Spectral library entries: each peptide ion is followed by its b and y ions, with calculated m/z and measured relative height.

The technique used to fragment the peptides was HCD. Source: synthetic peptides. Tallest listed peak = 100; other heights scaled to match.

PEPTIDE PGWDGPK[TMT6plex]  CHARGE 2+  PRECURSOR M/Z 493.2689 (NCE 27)
155.081 = 16% [b2], 341.161 = 23% [b3]
376.276 = 9% [y1], 416.232 = 9% [y5^2+]
444.742 = 3% [y6^2+], 456.188 = 66% [b4]
473.328 = 41% [y2], 513.209 = 8% [b5]
530.350 = 100% [y3], 645.377 = 44% [y4]
831.456 = 9% [y5], 888.478 = 15% [y6]

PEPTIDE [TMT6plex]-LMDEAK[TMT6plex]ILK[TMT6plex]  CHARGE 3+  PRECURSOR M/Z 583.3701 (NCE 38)
343.254 = 43% [b1], 376.276 = 58% [y1]
474.295 = 15% [b2], 480.355 = 8% [y4^2+]
489.360 = 40% [y2], 515.873 = 41% [y5^2+]
573.833 = 40% [b6^2+], 580.394 = 100% [y6^2+]
589.322 = 83% [b3], 602.444 = 28% [y3]
630.375 = 23% [b7^2+], 637.908 = 24% [y7^2+]
686.917 = 24% [b8^2+], 703.428 = 43% [y8^2+]
718.364 = 16% [b4], 789.401 = 4% [b5]
959.702 = 2% [y4]

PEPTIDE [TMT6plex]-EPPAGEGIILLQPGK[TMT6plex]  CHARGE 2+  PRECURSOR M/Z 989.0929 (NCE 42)
359.213 = 81% [b1], 376.276 = 34% [y1]
433.297 = 14% [y2], 456.266 = 17% [b2]
530.350 = 100% [y3], 624.355 = 6% [b4]
658.409 = 6% [y4], 681.377 = 3% [b5]
771.493 = 6% [y5], 809.990 = 2% [y14^2+]
810.419 = 4% [b6], 867.441 = 16% [b7]
884.577 = 5% [y6], 980.525 = 12% [b8]
997.661 = 3% [y7], 1093.609 = 6% [b9]
1206.693 = 3% [b10]

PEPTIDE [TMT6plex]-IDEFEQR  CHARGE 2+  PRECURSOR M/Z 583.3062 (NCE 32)
175.119 = 46% [y1], 290.148 = 2% [y4^2+]
303.178 = 100% [y2], 343.254 = 14% [b1]
432.220 = 4% [y3], 458.281 = 41% [b2]
579.289 = 20% [y4], 587.324 = 33% [b3]
708.331 = 27% [y5], 734.392 = 28% [b4]
823.358 = 14% [y6], 863.435 = 54% [b5]
991.493 = 11% [b6]

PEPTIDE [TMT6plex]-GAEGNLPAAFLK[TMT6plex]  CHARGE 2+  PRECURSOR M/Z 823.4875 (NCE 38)
287.192 = 21% [b1], 358.229 = 27% [b2]
376.276 = 83% [y1], 438.281 = 1% [y6^2+]
487.271 = 34% [b3], 489.360 = 36% [y2]
544.293 = 17% [b4], 636.428 = 25% [y3]
658.336 = 100% [b5], 707.465 = 18% [y4]
771.420 = 60% [b6], 778.502 = 6% [y5]
868.473 = 4% [b7], 875.555 = 59% [y6]
939.510 = 11% [b8], 988.639 = 6% [y7]
1010.547 = 14% [b9], 1157.615 = 8% [b10]
1159.704 = 5% [y9], 1270.699 = 3% [b11]
1288.746 = 2% [y10]

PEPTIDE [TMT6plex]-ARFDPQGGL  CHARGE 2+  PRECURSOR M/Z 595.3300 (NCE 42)
132.102 = 7% [y1], 189.123 = 4% [y2]
301.207 = 5% [b1], 360.206 = 100% [b4^2+]
374.203 = 1% [y4], 408.732 = 3% [b5^2+]
457.308 = 3% [b2], 471.256 = 6% [y5]
472.761 = 4% [b6^2+], 501.272 = 2% [b7^2+]
529.783 = 3% [b8^2+], 604.377 = 2% [b3]
719.404 = 14% [b4], 816.457 = 1% [b5]
889.453 = 1% [y8]

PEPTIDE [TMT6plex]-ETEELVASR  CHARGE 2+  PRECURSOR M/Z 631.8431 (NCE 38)
175.119 = 85% [y1], 262.151 = 15% [y2]
333.188 = 15% [y3], 359.213 = 38% [b1]
432.257 = 15% [y4], 460.260 = 15% [b2]
545.341 = 38% [y5], 589.303 = 31% [b3]
674.383 = 23% [y6], 718.346 = 100% [b4]
803.426 = 23% [y7], 831.430 = 92% [b5]
904.473 = 31% [y8], 930.498 = 38% [b6]
1001.535 = 15% [b7], 1088.567 = 15% [b8]

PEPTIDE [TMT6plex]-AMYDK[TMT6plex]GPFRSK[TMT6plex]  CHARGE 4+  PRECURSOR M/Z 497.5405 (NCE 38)
301.207 = 8% [b1], 310.208 = 1% [y3^2+]
376.276 = 15% [y1], 426.608 = 73% [y7^3+]
432.248 = 11% [b2], 460.779 = 7% [y6^2+]
463.308 = 23% [y2], 464.950 = 1% [y8^3+]
508.951 = 5% [b9^3+], 519.305 = 3% [y9^3+]
534.302 = 12% [b5^2+], 562.812 = 40% [b6^2+]
595.311 = 5% [b3], 611.339 = 100% [b7^2+]
684.873 = 5% [b8^2+], 710.338 = 31% [b4]
843.974 = 1% [y10^2+]

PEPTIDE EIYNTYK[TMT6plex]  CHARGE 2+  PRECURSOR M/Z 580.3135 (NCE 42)
243.134 = 19% [b2], 376.276 = 100% [y1]
539.339 = 71% [y2], 640.387 = 38% [y3]
754.430 = 19% [y4], 917.493 = 8% [y5]

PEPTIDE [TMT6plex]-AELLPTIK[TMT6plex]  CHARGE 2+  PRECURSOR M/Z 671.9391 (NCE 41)
301.207 = 23% [b1], 376.276 = 40% [y1]
430.250 = 100% [b2], 489.360 = 17% [y2]
543.334 = 81% [b3], 590.407 = 9% [y3]
656.418 = 44% [b4], 687.460 = 69% [y4]
753.471 = 2% [b5], 800.544 = 10% [y5]
854.518 = 5% [b6], 913.628 = 2% [y6]
967.603 = 1% [b7], 1042.671 = 2% [y7]

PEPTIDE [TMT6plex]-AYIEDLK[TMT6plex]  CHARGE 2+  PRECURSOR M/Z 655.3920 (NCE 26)
301.207 = 35% [b1], 376.276 = 17% [y1]
464.271 = 25% [b2], 489.360 = 96% [y2]
577.355 = 22% [b3], 604.387 = 19% [y3]
706.397 = 17% [b4], 733.429 = 28% [y4]
821.424 = 100% [b5], 846.513 = 26% [y5]
934.508 = 10% [b6], 1009.577 = 29% [y6]

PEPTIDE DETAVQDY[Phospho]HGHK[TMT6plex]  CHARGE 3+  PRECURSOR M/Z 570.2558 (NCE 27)
245.077 = 87% [b2], 346.124 = 34% [b3]
376.276 = 18% [y1], 417.162 = 20% [b4]
475.726 = 27% [y5^2+], 533.239 = 36% [y6^2+]
597.269 = 48% [y7^2+], 646.803 = 100% [y8^2+]
682.322 = 78% [y9^2+], 732.845 = 82% [y10^2+]

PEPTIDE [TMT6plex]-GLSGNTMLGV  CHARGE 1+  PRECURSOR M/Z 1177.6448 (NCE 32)
287.192 = 18% [b1], 288.192 = 5% [y3]
400.276 = 30% [b2], 419.232 = 1% [y4]
487.308 = 22% [b3], 544.329 = 13% [b4]
658.372 = 34% [b5], 759.420 = 40% [b6]
890.460 = 39% [b7], 891.460 = 100% [y9]
1003.544 = 12% [b8], 1060.566 = 3% [b9]

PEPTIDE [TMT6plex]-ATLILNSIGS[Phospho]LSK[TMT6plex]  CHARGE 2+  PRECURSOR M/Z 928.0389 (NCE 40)
301.207 = 36% [b1], 376.276 = 54% [y1]
402.255 = 54% [b2], 463.308 = 33% [y2]
515.339 = 100% [b3], 576.392 = 15% [y3]
628.423 = 74% [b4], 741.507 = 35% [b5]
855.550 = 21% [b6], 942.582 = 15% [b7]
1055.666 = 5% [b8], 1112.688 = 6% [b9]